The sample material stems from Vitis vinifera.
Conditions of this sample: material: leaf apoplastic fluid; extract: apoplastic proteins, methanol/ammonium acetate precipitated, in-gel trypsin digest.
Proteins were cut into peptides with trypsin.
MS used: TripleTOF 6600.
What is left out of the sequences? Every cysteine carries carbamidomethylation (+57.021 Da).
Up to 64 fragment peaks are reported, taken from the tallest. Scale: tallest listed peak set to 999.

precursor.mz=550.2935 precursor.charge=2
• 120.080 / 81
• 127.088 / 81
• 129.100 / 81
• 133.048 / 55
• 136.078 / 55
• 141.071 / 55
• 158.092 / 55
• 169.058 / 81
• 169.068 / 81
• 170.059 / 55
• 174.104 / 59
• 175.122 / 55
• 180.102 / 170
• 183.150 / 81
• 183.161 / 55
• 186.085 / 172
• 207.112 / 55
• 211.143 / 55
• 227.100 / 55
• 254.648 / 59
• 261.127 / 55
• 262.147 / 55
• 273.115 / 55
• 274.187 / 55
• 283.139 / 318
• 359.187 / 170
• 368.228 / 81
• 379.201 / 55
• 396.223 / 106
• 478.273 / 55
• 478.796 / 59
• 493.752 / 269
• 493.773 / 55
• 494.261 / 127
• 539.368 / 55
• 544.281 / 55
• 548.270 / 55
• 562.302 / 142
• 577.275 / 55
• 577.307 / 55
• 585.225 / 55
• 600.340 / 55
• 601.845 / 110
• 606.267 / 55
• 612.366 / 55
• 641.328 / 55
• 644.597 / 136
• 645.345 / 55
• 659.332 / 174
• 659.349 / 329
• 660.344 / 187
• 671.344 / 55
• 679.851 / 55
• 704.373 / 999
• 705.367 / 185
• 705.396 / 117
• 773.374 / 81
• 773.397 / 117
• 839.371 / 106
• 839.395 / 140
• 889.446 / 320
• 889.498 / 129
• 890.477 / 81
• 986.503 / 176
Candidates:
1. LPGQPEVGFR | 0.90
PTMs: none
Formula: C50H78N14O14
Monoisotopic mass: 1098.5822 Da
Intensity explained: 42%
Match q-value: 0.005
Interpreted peaks: 120.080 = Imm-F, 158.092 = y1-NH3, 175.122 = y1, 183.150 = a2, 211.143 = b2, 283.139 = PGQ internal, 368.228 = a4, 379.201 = y3, 396.223 = b4, 478.273 = y4, 493.752 = y9^2, 494.261 = y9^2 iso1, 704.373 = y6, 705.367 = y6 iso1, 889.446 = y8, 986.503 = y9